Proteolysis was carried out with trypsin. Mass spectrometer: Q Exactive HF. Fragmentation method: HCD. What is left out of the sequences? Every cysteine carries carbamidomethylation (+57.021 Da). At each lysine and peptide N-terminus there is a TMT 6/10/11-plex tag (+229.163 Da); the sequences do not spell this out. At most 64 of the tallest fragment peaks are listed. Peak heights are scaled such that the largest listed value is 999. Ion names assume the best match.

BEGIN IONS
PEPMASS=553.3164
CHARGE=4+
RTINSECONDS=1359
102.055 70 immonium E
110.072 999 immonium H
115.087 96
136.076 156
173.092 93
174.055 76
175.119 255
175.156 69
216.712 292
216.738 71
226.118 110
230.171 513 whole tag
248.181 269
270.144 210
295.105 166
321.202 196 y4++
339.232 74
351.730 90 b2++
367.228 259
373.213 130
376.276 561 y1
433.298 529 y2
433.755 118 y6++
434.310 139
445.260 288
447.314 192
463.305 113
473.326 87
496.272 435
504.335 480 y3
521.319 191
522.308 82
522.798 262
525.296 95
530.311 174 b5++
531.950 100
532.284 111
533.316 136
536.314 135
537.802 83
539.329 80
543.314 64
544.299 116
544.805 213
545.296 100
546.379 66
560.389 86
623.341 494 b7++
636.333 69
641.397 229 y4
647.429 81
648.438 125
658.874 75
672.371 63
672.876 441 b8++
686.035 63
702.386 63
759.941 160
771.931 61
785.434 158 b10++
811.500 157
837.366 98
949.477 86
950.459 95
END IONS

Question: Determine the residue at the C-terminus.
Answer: Lysine, i.e. K.

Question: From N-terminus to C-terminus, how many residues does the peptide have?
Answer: 14 residues long.

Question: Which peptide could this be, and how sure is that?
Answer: KDLEDGEVPQHAGK (prob. 0.99)

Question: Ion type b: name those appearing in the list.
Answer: b2, b5, b7, b8 and b10.

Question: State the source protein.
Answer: Brd3 protein (Brd3, A0A0G2K5C4), residues 291 to 304.